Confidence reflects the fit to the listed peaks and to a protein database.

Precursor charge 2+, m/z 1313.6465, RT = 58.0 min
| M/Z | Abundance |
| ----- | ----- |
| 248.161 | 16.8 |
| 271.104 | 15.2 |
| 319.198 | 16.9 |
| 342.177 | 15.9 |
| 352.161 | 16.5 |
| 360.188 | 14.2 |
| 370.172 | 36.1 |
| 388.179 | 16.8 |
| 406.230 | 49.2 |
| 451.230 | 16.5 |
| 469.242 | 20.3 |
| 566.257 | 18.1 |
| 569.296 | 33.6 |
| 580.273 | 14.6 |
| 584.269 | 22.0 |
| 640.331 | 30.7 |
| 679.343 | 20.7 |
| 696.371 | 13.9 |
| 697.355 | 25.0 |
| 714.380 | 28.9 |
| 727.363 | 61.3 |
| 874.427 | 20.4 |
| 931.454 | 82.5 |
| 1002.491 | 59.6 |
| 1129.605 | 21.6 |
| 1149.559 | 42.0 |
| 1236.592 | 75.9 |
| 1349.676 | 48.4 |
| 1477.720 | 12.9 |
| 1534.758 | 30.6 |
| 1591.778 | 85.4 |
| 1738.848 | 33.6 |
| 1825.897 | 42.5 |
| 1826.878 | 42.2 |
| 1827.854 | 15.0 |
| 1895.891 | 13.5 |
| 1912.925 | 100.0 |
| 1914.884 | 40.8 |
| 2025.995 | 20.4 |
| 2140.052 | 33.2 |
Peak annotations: y2 (248.161), y3 (319.198), y4 (406.230), y5 (569.296), y6 (640.331), y7 (727.363), y8 (874.427), y9 (931.454), y10 (1002.491), y12 (1236.592), y13 (1349.676), y15 (1534.758), y16 (1591.778), y17 (1738.848), y19 (1912.925), y20 (2025.995), y21 (2140.052), b5 (388.179), b8 (714.380), b13 (1149.559), b16 (1477.720), y19-NH3 (1895.891), b4-H2O (271.104), b5-H2O (370.172), b6-H2O (469.242), b7-NH3 (584.269), b8-H2O (696.371), b8-NH3 (697.355), a5 (360.188)
Candidate sequences:
  GSGSVVNISSFGGQLSFAGFSAYSATK (confidence 0.99)
Formula: C117H176N30O39
Theoretical neutral mass: 2625.2711 Da
Mass error: +2.8 ppm
Protein match: 3-ketoacyl-acyl carrier protein oxidoreductase (Partial match) (FRAAL3642, Q0RJM7)
Residues: 252-278
Species: Frankia alni
Observed mass: 2625.278 Da
Order taken from the database: G1-V5, T26-K27

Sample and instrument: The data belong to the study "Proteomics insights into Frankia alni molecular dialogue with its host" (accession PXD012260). The specimen is from Frankia alni ACN14a. Experimental condition: strain: ACN14a. Enzyme: trypsin. Instrument = Q Exactive.